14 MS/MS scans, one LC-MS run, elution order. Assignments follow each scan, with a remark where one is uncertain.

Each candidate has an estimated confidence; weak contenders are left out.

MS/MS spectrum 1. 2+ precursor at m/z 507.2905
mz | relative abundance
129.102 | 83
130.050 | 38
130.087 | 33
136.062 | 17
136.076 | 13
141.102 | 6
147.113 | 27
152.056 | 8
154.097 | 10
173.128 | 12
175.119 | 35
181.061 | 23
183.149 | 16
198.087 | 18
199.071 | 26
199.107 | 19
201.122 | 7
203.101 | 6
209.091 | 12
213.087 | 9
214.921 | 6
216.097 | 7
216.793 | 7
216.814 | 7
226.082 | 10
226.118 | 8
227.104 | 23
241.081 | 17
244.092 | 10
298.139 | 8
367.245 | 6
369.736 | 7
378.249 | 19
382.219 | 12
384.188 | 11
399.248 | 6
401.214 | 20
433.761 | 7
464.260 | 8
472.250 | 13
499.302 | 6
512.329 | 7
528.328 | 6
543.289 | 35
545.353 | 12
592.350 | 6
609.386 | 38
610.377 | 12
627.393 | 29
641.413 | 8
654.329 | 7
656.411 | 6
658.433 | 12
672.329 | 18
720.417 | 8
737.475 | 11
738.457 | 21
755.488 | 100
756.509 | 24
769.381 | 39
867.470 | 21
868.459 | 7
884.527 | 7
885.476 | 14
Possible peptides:
* (+42.01)-SEPIRNKK (fairly confident)
Measured neutral mass: 1012.566 Da
Order taken from the database: R5-K7
Fragment ions: 755.488 y6; 129.102 y1-H2O; 609.386 int PIRNK; 130.050 b1; 130.087 y1-NH3; 147.113 y1; 867.470 b7; 738.457 y6-NH3; 378.249 y6^2+; 241.081 b2-H2O; 545.353 y4; 658.433 y5; 641.413 y5-NH3; 433.761 y7-H2O^2+; 512.329 int IRNK; 884.527 y7; 369.736 y6-NH3^2+; 367.245 int PIR; 399.248 int RNK; 528.328 y4-NH3

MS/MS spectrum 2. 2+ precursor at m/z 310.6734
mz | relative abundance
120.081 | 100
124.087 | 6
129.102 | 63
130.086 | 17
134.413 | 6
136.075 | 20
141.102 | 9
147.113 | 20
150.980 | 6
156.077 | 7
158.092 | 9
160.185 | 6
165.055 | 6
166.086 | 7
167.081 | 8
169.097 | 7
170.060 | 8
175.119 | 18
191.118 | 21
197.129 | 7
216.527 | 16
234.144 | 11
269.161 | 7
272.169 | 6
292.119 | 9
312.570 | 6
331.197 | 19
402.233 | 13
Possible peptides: no confident match
Measured neutral mass: 619.332 Da

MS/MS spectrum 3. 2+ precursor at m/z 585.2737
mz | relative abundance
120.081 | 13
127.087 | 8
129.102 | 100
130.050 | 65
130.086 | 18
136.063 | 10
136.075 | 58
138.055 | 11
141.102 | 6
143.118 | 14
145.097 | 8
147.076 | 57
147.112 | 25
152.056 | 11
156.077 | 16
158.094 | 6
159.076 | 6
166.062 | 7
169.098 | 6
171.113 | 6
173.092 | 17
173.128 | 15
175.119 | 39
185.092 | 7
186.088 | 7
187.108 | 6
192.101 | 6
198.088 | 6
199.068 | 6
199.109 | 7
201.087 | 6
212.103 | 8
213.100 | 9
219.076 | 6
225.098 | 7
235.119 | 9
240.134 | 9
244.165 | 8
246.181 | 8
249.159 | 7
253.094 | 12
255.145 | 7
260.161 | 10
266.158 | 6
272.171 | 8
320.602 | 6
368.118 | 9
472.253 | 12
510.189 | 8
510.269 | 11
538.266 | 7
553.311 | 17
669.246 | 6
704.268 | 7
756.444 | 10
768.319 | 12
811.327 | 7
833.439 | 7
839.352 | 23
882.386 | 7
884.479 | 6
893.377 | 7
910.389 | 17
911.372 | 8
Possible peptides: no peptide assigned
Measured neutral mass: 1168.533 Da

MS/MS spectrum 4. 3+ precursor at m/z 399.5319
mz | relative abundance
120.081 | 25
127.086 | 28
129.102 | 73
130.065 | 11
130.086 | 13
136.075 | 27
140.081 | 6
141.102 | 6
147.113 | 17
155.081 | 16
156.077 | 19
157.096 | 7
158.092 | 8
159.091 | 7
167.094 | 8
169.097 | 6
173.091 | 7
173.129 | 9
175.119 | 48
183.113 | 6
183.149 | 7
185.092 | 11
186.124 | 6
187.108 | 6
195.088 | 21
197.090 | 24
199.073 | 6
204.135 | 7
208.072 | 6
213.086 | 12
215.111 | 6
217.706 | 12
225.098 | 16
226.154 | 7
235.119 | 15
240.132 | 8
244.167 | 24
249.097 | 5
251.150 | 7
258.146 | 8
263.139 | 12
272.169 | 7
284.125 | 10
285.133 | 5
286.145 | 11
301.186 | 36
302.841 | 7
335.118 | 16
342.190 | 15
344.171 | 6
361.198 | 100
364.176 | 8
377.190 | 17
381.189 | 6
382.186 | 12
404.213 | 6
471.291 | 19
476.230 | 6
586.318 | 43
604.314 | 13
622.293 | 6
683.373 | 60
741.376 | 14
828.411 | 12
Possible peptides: not identified
Measured neutral mass: 1195.574 Da

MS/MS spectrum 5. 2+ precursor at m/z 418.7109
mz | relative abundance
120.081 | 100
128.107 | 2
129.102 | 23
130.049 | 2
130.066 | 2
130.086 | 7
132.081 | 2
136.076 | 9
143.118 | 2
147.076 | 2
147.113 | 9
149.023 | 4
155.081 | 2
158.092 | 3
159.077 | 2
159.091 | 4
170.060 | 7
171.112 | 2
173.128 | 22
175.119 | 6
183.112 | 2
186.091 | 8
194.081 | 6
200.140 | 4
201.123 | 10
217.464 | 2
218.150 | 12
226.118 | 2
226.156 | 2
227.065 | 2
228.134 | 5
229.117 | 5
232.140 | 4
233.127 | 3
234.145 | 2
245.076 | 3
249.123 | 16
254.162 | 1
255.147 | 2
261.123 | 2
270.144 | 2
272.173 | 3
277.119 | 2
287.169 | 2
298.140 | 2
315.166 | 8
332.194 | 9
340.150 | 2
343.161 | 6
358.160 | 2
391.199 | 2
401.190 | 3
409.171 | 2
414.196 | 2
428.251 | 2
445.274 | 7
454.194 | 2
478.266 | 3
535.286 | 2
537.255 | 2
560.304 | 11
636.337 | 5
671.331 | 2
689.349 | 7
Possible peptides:
* FEDLNAK (fairly confident)
Measured neutral mass: 835.407 Da
Order taken from the database: none
Fragment ions: 120.081 Imm-F; 129.102 y1-H2O; 249.123 a2; 218.150 y2; 560.304 y5; 201.123 y2-NH3; 147.113 y1; 332.194 y3; 315.166 y3-NH3; 445.274 y4; 689.349 y6; 130.086 y1-NH3; 343.161 int DLN; 228.134 int LN; 229.117 int DL; 200.140 y2-H2O; 245.076 int ED; 671.331 y6-H2O; 428.251 y4-NH3; 414.196 int DLNA; 227.065 int ED-H2O; 277.119 b2; 340.150 int EDL-H2O; 358.160 int EDL

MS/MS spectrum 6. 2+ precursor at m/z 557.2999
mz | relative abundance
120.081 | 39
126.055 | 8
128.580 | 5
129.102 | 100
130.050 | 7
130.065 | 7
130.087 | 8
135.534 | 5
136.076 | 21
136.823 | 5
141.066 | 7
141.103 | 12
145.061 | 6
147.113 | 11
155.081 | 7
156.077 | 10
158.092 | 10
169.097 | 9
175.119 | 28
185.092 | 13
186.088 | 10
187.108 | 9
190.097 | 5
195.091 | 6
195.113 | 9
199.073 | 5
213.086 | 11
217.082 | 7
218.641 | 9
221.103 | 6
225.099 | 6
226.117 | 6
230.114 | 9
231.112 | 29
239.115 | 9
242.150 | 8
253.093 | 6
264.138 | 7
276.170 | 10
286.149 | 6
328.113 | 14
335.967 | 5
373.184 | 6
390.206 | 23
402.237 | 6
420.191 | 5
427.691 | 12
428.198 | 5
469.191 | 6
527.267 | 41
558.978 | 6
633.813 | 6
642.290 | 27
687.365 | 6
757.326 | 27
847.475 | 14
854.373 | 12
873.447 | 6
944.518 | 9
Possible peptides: no reliable match
Measured neutral mass: 1112.585 Da

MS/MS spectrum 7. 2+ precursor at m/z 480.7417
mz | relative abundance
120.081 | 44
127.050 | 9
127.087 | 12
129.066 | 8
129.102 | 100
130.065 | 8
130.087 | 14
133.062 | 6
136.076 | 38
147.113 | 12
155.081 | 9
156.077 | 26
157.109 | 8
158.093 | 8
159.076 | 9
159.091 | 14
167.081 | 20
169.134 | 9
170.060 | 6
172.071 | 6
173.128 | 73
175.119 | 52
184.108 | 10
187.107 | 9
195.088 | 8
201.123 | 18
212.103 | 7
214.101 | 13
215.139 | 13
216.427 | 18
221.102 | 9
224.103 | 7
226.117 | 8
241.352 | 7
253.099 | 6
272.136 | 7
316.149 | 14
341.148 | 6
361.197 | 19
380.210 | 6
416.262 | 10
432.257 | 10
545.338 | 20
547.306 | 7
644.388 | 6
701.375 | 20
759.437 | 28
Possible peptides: none found
Measured neutral mass: 959.469 Da

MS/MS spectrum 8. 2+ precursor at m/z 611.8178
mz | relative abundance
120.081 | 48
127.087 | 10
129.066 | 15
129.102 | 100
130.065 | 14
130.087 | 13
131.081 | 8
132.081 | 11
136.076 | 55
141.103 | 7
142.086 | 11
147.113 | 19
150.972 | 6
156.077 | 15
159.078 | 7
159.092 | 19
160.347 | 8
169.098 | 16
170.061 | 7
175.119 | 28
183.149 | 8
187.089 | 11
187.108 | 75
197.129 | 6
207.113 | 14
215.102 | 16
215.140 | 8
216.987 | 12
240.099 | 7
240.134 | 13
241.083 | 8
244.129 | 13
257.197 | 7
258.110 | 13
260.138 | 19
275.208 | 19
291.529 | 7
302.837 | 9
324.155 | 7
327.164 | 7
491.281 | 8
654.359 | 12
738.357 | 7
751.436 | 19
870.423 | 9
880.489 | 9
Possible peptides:
* DVQEFLTDKK (fairly confident)
Measured neutral mass: 1221.621 Da
Order taken from the database: D1-V2, Q3-E4, F5-L6, T7-D8
Fragment ions: 129.102 y1-H2O; 187.108 a2; 120.081 Imm-F; 751.436 y6; 147.113 y1; 275.208 y2; 215.102 b2; 130.087 y1-NH3; 491.281 y4; 257.197 y2-H2O

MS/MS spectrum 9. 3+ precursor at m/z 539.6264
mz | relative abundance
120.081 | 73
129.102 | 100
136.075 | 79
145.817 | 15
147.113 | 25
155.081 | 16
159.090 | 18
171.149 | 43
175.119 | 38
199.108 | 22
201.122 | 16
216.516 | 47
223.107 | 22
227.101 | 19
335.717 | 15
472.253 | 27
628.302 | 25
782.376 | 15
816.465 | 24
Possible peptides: not identified
Measured neutral mass: 1615.857 Da

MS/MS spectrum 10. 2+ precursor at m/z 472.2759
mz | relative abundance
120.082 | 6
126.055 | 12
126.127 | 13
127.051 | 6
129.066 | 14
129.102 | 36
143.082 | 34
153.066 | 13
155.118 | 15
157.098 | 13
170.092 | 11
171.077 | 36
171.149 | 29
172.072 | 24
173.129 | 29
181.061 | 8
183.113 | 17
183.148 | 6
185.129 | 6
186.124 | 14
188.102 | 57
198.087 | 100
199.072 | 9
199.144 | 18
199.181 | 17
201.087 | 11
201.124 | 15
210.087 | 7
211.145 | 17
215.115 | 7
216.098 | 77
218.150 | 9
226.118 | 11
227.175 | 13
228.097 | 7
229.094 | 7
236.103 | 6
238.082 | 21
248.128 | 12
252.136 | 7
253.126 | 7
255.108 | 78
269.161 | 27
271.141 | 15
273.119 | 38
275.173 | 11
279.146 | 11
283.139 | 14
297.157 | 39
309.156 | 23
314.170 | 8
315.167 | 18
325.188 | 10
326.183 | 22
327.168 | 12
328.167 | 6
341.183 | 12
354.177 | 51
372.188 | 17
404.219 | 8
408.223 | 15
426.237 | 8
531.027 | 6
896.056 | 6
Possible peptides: unassigned
Measured neutral mass: 942.537 Da

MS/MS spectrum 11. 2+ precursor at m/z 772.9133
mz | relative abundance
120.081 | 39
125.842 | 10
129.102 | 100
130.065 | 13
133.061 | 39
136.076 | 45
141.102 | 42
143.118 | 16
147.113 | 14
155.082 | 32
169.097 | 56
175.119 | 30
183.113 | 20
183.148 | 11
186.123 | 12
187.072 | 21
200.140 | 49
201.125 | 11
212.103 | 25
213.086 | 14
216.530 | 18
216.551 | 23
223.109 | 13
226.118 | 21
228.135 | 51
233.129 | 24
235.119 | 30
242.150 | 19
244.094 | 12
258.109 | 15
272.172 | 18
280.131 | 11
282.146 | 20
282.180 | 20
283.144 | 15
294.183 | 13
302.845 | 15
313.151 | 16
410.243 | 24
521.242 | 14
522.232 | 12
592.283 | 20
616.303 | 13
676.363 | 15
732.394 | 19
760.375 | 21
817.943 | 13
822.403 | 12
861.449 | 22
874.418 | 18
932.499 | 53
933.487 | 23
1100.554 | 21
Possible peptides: not identified
Measured neutral mass: 1543.812 Da

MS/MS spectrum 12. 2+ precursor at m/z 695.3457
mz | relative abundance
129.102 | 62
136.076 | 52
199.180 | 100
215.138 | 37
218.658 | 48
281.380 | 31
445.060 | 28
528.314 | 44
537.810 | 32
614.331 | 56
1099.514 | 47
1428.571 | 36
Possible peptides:
* TLPFEMGYLYR (doubtful)
Measured neutral mass: 1388.677 Da
Fragment ions: 614.331 y4; 136.076 Imm-Y; 215.138 b2

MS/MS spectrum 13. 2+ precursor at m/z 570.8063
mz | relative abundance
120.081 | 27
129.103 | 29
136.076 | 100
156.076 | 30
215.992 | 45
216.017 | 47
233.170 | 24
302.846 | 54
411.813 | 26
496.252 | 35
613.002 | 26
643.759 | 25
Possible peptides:
* KSQSITAFMK (tentative)
Measured neutral mass: 1139.598 Da
Fragment ions: 496.252 y4; 129.103 y1-H2O; 120.081 Imm-F

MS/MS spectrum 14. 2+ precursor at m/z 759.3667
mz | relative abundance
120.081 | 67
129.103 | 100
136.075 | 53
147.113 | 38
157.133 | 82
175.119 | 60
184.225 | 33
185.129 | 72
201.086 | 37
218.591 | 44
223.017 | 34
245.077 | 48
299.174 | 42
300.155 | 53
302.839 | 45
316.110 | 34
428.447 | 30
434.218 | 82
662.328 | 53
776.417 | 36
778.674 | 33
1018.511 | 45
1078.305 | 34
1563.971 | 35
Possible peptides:
* ALDEANELLDQMR (fairly confident)
Measured neutral mass: 1516.719 Da
Order taken from the database: A1-L2, E4-L8, L9-D10, Q11-M12
Fragment ions: 157.133 a2; 434.218 y3; 185.129 b2; 175.119 y1; 300.155 b3; 662.328 y5

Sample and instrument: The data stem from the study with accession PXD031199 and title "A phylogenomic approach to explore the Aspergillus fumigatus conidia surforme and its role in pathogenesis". Trypsin shaving of 1e9 conidia for 5 min at 37 C, filtered, acidified, dried; nanoLC (C18, 90 min gradient) on Q Exactive HF, Top15 DDA, positive mode. Conditions of this sample: material: conidial surface peptides (trypsin shaving); medium: potato dextrose agar. Enzyme: trypsin. Data acquired on Q Exactive HF.